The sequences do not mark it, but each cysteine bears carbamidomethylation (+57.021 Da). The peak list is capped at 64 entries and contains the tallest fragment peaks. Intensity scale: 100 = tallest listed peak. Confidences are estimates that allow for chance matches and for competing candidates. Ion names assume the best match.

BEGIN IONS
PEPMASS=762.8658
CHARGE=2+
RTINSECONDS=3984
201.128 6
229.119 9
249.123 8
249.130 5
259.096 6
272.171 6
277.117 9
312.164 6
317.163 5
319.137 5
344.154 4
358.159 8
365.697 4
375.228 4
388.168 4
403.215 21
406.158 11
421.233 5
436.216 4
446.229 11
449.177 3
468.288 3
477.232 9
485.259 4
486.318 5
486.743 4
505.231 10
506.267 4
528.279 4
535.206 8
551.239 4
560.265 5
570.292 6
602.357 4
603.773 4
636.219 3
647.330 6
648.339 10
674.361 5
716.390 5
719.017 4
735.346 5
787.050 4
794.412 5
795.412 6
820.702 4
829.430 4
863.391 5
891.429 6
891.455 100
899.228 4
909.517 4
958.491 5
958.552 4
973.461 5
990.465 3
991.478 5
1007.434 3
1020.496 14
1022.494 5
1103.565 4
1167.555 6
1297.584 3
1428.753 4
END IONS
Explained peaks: b2 at 229.119, EF-CO internal at 249.123, y2 at 272.171, EF internal at 277.117, b3 at 358.159, y3 at 403.215, EEF internal at 406.158, y7++ at 446.229, a4 at 477.232, b4 at 505.231, y5 at 647.330, y6 at 794.412, y7 at 891.455, y8 at 1020.496, y9 at 1167.555
Potential peptides:
- VEEFEPFMLMPR (high)
Formula: C70H105N15O19S2
Error: +1.2 ppm
Share of listed intensity explained: 51%
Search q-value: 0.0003
Stretches of unproven order: V1-E2, M8-L9, P11-R12

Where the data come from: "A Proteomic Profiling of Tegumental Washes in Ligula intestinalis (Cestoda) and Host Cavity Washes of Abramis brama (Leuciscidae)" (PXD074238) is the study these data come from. Conditions of this sample: extract: PBS wash with protease inhibitors. The enzyme used for digestion was trypsin. The spectra were recorded on timsTOF Pro.